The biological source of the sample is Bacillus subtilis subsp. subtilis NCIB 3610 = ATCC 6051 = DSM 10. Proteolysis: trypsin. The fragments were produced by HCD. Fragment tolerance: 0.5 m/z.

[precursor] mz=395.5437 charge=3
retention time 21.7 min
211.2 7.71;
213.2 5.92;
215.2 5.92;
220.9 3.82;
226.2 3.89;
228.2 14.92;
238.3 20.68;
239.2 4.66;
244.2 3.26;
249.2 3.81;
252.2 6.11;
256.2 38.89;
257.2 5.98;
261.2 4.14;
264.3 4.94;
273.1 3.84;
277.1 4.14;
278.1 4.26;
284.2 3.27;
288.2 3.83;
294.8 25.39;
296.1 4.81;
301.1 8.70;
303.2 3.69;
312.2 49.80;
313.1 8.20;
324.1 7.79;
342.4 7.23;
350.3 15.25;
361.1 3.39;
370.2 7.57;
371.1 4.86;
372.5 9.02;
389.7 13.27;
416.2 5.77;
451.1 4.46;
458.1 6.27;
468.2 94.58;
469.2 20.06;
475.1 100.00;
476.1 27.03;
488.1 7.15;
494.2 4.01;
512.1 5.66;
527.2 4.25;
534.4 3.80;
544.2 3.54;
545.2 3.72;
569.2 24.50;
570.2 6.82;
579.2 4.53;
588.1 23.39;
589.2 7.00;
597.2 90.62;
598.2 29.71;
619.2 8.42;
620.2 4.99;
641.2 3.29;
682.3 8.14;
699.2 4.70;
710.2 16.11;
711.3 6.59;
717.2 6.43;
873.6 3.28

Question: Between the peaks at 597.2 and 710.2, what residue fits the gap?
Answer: Observed 113.0, residue mass 113.1, matched to leucine or isoleucine (L/I).

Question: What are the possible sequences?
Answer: RVPDELYHR
Est. probability: 0.99

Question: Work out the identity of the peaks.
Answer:
a2 228.2
b2 256.2
y4++ 294.8
y2 312.2
y5-H2O++ 350.3
parent-H2O+++ 389.7
b4 468.2
b4 iso1 469.2
y3 475.1
y3 iso1 476.1
y4 588.1
y4 iso1 589.2
b5 597.2
b5 iso1 598.2
b6 710.2
b6 iso1 711.3
y5 717.2

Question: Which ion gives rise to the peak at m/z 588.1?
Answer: At m/z 588.1: y4, corresponding to the last 4 residues (LYHR), charge 1+.

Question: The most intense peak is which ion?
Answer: m/z 475.1 is assigned as y3, that is, the last 3 residues (YHR), charge 1+.

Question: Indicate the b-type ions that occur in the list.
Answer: b2, b4, b5 and b6.